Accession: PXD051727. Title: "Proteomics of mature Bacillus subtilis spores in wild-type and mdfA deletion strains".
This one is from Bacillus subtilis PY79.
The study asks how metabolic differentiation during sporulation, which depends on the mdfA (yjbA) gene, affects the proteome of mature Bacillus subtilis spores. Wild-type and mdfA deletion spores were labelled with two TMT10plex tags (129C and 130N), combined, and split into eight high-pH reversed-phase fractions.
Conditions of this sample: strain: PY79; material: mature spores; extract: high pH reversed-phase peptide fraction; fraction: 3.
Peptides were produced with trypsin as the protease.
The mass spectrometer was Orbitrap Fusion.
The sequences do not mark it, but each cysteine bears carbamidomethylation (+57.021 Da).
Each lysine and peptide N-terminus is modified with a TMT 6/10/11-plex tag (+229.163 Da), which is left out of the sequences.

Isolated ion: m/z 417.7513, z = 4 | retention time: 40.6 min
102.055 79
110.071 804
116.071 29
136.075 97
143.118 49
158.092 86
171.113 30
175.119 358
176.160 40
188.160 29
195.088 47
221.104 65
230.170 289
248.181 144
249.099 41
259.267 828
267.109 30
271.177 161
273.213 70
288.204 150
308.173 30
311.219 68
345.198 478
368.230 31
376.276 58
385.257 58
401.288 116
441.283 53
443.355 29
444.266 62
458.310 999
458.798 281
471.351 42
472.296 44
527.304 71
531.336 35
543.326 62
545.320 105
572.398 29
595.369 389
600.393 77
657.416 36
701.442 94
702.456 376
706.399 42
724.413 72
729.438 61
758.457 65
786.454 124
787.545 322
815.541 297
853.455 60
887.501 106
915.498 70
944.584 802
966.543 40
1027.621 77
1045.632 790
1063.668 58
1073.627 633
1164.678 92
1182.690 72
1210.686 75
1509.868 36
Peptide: N(deam)KLEEHGLLR
Reliability: high
Modifications: deamidation on N1 | Chemical formula: C68[13C]8H128N18[15N]2O21 | Error: -0.7 ppm | Backbone bonds with an ion: 9 of 9 | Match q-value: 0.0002 | From protein: Ribonuclease J1 (rnjA, Q45493) | Residues: 106-115 | Measured neutral mass: 1666.976 Da | Stretches of unproven order: none
Fragment ions:
175.119  y1 +R
288.204  y2 +L
401.288  y3 +L
458.310  y4 +G
595.369  y5 +H
724.413  y6 +E
853.455  y7 +E
966.543  y8 +L
345.198  b1 +N(deam)
702.456  b2 +K
815.541  b3 +L
944.584  b4 +E
1073.627  b5 +E
1210.686  b6 +H
158.092  y1-NH3
271.177  y2-NH3
441.283  y4-NH3
706.399  y6-H2O
787.545  a3
1045.632  a5
1182.690  a6
143.118  internal GL-CO
171.113  internal GL
195.088  internal HG
249.099  internal EH-H2O
267.109  internal EH
308.173  internal HGL
443.355  internal KL-CO
471.351  internal KL
600.393  internal KLE
729.438  internal KLEE
102.055  E immonium
110.071  H immonium
230.170  tag ion